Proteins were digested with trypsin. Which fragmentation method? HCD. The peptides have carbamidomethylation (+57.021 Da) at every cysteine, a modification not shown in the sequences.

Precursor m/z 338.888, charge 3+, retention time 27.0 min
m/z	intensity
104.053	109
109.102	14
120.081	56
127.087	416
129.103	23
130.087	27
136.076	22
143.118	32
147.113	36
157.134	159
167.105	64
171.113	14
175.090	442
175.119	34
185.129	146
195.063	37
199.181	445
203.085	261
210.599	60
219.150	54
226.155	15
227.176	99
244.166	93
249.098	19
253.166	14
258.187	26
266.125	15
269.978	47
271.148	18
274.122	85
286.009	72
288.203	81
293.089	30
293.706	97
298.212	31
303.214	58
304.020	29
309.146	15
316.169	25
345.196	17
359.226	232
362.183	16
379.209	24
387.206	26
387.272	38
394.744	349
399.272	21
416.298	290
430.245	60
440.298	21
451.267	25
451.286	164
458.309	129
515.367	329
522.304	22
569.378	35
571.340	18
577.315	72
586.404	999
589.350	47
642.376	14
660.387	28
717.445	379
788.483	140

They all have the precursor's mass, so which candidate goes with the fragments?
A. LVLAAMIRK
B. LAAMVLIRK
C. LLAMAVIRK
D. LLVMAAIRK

C
In terms of matched b and y ions, the counts are 4 for A, 6 for B, 14 for C and 7 for D.

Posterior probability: 99%
Peak identities: 104.053 is M immonium, 129.103 is y1-H2O, 130.087 is y1-NH3, 143.118 is internal-AV-CO, 147.113 is y1, 157.134 is internal-LA-CO, 171.113 is internal-AV, 175.090 is internal-AM-CO, 185.129 is internal-LA, 199.181 is a2, 203.085 is internal-AM, 227.176 is b2, 258.187 is y4(2+), 274.122 is internal-AMA, 293.706 is y5(2+), 298.212 is b3, 303.214 is y2, 316.169 is internal-LAM, 359.226 is y6(2+), 387.206 is internal-LAMA, 394.744 is y7(2+), 399.272 is y3-NH3, 416.298 is y3, 440.298 is internal-AVIR, 451.286 is y8(2+), 515.367 is y4, 569.378 is y5-NH3, 586.404 is y5, 717.445 is y6, 788.483 is y7